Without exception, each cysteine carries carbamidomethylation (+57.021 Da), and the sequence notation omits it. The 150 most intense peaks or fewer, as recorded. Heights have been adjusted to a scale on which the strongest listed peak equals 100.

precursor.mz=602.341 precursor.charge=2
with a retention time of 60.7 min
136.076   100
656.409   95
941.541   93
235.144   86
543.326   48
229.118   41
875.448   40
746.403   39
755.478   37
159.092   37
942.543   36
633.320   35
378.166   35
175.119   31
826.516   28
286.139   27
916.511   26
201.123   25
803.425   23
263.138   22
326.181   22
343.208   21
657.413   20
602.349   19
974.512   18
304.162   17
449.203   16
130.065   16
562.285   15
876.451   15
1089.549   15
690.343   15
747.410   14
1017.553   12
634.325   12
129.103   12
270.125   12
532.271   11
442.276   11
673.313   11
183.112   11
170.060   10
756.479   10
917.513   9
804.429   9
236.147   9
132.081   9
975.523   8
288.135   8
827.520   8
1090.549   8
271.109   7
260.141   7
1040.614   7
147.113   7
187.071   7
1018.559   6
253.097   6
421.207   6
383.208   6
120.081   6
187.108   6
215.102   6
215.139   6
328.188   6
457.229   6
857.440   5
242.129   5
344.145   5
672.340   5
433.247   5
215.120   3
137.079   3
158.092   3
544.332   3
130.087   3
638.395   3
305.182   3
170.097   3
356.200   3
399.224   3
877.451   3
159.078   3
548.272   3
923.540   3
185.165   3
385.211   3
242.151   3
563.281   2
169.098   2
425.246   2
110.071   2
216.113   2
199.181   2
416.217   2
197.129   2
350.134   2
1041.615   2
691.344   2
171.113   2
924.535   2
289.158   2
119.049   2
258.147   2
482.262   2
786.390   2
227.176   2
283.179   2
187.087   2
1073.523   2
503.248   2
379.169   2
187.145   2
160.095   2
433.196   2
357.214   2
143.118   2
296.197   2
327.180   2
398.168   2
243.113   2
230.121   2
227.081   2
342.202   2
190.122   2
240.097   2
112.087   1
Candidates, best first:
1. YVDAVLTVPAR (high, 99%)
Theoretical neutral mass: 1202.6659 Da
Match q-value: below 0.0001
Protein match: UDP-arabinopyranose mutase (A0A3Q7G570)
Neutral mass: 1202.667 Da
Residues whose order the peaks leave open: P9-A10
Identified fragments: 112.087 [Imm-R-NH3] | 136.076 [Imm-Y] | 137.079 [Imm-Y isotope] | 143.118 [internal-AV-CO] | 158.092 [y1-NH3] | 159.078 [internal-DA-CO] | 169.098 [internal-PA] | 171.113 [internal-AV] | 175.119 [y1] | 183.112 [internal-TV-H2O] | 187.071 [internal-DA] | 187.108 [internal-VD-CO] | 187.145 [internal-LT-CO] | 197.129 [internal-VP] | 201.123 [internal-TV] | 215.102 [internal-VD] | 215.139 [internal-LT] | 235.144 [a2] | 236.147 [a2 isotope] | 263.138 [b2] | 286.139 [internal-VDA] | 326.181 [y3-NH3] | 343.208 [y3] | 378.166 [b3] | 379.169 [b3 isotope] | 385.211 [internal-VDAV] | 399.224 [internal-DAVL] | 421.207 [a4] | 442.276 [y4] | 449.203 [b4] | 543.326 [y5] | 544.332 [y5 isotope] | 548.272 [b5] | 638.395 [y6-H2O] | 656.409 [y6] | 657.413 [y6 isotope] | 755.478 [y7] | 756.479 [y7 isotope] | 826.516 [y8] | 827.520 [y8 isotope] | 941.541 [y9] | 942.543 [y9 isotope] | 1040.614 [y10] | 1041.615 [y10 isotope]

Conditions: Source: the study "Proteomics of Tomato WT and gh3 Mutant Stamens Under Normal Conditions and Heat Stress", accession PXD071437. This sample is of Solanum lycopersicum origin. Sample conditions: strain: Micro-Tom; material: stamens from 10 mm floral buds. Enzyme used for proteolysis: trypsin. Instrument | Q Exactive.